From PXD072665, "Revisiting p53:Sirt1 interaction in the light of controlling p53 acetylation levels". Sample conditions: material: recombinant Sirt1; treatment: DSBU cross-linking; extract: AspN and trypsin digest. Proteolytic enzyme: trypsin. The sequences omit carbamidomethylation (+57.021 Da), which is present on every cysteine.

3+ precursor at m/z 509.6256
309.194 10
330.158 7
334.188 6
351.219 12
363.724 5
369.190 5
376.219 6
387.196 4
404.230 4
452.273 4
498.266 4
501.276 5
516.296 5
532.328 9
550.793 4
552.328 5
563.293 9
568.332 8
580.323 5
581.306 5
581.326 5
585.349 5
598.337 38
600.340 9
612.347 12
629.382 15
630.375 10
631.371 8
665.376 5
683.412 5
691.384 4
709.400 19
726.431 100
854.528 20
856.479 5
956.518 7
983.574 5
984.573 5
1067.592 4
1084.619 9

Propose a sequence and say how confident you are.
LSEITEKPPRTQK (prob. 0.99)

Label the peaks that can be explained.
- internal-PPR, 351.219
- y6^2+, 363.724
- y3, 376.219
- b9^2+, 498.266
- y4, 532.328
- internal-PPRTQ, 580.323
- y5-17, 612.347
- y5, 629.382
- y6-17, 709.400
- y6, 726.431
- y7, 854.528
- y8, 983.574
- y8 M+1, 984.573
- y9-17, 1067.592
- y9, 1084.619

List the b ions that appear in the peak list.
b9.

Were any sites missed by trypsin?
1 missed: after R10.

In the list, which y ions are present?
y3, y4, y5, y6, y7, y8 and y9.

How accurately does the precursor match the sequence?
Referenced to the computed m/z of 509.6227, the error is +5.6 ppm.